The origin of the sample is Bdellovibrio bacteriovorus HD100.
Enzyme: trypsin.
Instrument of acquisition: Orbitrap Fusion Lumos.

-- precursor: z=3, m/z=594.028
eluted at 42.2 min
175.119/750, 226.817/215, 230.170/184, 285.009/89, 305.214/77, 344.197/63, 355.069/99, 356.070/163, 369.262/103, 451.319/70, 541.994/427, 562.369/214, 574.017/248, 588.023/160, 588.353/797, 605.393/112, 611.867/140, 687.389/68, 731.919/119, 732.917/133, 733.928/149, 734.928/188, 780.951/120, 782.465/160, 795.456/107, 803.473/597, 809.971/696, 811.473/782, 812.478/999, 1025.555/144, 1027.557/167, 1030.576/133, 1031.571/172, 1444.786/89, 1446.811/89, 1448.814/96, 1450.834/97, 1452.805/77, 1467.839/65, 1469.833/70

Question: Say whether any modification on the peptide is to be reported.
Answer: Yes, the peptide has a TMTpro tag on the N-terminus and a TMTpro tag on K1.

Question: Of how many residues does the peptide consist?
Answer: The peptide is 9 residues long.

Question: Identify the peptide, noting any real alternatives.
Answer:
  [+304.2071]-K[+304.2071]LNEELNRR (very high)

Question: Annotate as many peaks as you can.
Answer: 175.119 is y(1), 687.389 is y(5), 344.197 is y(5)^2, 369.262 is b(1)^2, 611.867 is b(5)^2, 1025.555 is y(8)-H2O, 588.023 is precursor-H2O^3, 588.353 is precursor-NH3^3, 305.214 is whole tag